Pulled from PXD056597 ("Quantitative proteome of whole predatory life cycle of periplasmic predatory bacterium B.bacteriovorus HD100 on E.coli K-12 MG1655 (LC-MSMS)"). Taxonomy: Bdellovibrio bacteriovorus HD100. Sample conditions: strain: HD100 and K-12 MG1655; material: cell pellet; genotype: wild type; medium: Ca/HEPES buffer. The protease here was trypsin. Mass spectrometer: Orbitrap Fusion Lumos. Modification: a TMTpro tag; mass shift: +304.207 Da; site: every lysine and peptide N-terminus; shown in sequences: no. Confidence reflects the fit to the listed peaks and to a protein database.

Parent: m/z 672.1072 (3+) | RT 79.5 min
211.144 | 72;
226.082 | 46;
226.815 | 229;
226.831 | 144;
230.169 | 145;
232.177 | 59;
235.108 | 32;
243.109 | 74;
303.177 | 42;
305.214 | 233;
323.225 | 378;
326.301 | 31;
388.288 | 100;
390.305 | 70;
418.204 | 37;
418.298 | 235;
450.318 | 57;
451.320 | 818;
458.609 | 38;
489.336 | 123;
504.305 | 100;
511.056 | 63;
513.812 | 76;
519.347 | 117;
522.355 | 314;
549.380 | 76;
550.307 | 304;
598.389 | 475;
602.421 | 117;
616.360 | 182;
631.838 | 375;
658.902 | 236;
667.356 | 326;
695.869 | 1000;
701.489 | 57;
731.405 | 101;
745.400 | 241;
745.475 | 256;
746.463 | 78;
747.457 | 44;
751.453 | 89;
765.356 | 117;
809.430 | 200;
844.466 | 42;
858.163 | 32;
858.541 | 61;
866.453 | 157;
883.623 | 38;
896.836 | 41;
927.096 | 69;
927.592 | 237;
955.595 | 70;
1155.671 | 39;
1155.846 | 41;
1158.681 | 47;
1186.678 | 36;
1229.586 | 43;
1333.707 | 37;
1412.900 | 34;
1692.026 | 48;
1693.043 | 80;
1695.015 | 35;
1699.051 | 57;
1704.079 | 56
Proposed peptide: IAIVTDLTKK
How sure: 0.99
Mods: only the fixed ones | Elemental formula: C74[13C]21H167N15[15N]6O24 | Error: -1.1 ppm | Matched intensity: 20% | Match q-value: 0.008 | Observed mass: 2013.300 Da | Order not shown by the fragments: T5-D6, L7-T8
Labelled peaks:
211.144 | 72 ?;
226.082 | 46 ?;
226.815 | 229 ?;
226.831 | 144 ?;
230.169 | 145 ?;
232.177 | 59 ?;
235.108 | 32 ?;
243.109 | 74 ?;
303.177 | 42 ?;
305.214 | 233 intact tag;
323.225 | 378 ?;
326.301 | 31 ?;
388.288 | 100 ?;
390.305 | 70 a1;
418.204 | 37 ?;
418.298 | 235 b1;
450.318 | 57 ?;
451.320 | 818 y1;
458.609 | 38 ?;
489.336 | 123 b2;
504.305 | 100 ?;
511.056 | 63 ?;
513.812 | 76 ?;
519.347 | 117 ?;
522.355 | 314 ?;
549.380 | 76 y4^2;
550.307 | 304 ?;
598.389 | 475 ?;
602.421 | 117 b3;
616.360 | 182 ?;
631.838 | 375 ?;
658.902 | 236 ?;
667.356 | 326 ?;
695.869 | 1000 ?;
701.489 | 57 b4;
731.405 | 101 ?;
745.400 | 241 ?;
745.475 | 256 ?;
746.463 | 78 ?;
747.457 | 44 ?;
751.453 | 89 ?;
765.356 | 117 ?;
809.430 | 200 ?;
844.466 | 42 ?;
858.163 | 32 ?;
858.541 | 61 ?;
866.453 | 157 ?;
883.623 | 38 y2;
896.836 | 41 ?;
927.096 | 69 ?;
927.592 | 237 ?;
955.595 | 70 ?;
1155.671 | 39 ?;
1155.846 | 41 ?;
1158.681 | 47 ?;
1186.678 | 36 ?;
1229.586 | 43 ?;
1333.707 | 37 ?;
1412.900 | 34 y7;
1692.026 | 48 ?;
1693.043 | 80 ?;
1695.015 | 35 ?;
1699.051 | 57 ?;
1704.079 | 56 ?